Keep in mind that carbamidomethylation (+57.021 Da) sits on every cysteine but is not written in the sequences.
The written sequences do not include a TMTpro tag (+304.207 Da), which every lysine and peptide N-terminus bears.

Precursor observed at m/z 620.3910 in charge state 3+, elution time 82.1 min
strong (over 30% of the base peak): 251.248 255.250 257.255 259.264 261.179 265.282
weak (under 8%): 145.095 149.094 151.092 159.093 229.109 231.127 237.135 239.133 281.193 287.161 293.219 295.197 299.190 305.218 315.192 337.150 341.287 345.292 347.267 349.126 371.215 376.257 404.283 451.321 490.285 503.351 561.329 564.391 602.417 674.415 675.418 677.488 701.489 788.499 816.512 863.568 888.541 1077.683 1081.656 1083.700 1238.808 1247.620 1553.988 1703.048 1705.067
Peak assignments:
404.283	b1
451.321	y1
503.351	b2
602.417	b3
701.489	b4
816.512	b5
Best candidate: VVVVDCKK - 0.90
Matched intensity: 2%; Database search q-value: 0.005; Residues the ladder does not order: C6-K7

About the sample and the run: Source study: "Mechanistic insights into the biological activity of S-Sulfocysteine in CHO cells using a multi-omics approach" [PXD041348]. The sample was prepared from Cricetulus griseus. The peptides come from proteins digested with trypsin. Analysis was carried out on timsTOF Pro.